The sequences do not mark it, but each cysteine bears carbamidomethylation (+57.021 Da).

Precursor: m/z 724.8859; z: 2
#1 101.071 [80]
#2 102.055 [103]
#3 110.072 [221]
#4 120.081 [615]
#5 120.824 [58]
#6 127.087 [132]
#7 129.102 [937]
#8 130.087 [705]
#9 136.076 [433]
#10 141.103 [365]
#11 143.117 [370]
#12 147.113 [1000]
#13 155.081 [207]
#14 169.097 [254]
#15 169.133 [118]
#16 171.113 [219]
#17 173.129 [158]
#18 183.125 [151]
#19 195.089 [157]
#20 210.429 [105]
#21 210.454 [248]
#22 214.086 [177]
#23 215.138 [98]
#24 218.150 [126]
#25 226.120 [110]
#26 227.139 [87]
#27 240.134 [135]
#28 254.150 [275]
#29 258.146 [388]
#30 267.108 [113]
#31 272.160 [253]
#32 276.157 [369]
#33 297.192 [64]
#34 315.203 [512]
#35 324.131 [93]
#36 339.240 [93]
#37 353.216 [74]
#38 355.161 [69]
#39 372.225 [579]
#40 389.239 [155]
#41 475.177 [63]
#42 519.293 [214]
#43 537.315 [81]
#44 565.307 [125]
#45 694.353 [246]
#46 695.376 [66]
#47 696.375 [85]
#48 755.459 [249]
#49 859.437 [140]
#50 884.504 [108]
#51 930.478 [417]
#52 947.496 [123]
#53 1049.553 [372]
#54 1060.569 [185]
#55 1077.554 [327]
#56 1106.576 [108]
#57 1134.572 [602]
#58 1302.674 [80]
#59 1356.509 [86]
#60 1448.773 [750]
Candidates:
* [+26.0157]-RATVGANYAFGPAK (65%)
Neutral mass: 1447.757 Da
Matched peaks:
120.081: immonium F
127.087: GP-CO internal
129.102: y1-H2O+
130.087: y1-NH3+
136.076: immonium Y
141.103: PA-CO internal
147.113: y1+
155.081: GP internal
169.097: PA internal
183.125: b1+
218.150: y2+
226.120: GPA internal
240.134: TVG-H2O internal
254.150: ATV-H2O internal
258.146: TVG internal
272.160: ATV internal
297.192: y3-H2O+
315.203: y3+
372.225: y4+
519.293: y5+
565.307: b6-NH3+
696.375: b7+
859.437: b8+
930.478: b9+
1049.553: a10+
1077.554: b10+
1106.576: a11+
1134.572: b11+
1302.674: b13+
1448.773: precursor+

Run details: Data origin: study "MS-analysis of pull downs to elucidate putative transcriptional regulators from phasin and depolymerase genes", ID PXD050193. Biological source: Cupriavidus necator H16. Biotinylated promoter DNA on streptavidin magnetic beads pulled down proteins from French-press lysates. Eluates were separated by SDS-PAGE, then in-gel reduced, alkylated and trypsin-digested, and desalted on C18 StageTips. Analysis used a 50 cm C18 nanoLC column on a Q Exactive HF, DDA top10 HCD. Conditions of this sample: strain: Re2058/pCB113 (derived from H16); material: promoter pull-down eluate from crude protein extract; medium: mineral salts medium with canola oil and urea; treatment: promoter DNA pull-down. Protein cleavage by trypsin. The mass spectrometer used for acquisition was Q Exactive HF. Fragment peaks have been charge-reduced to 1+ wherever their charge could be determined.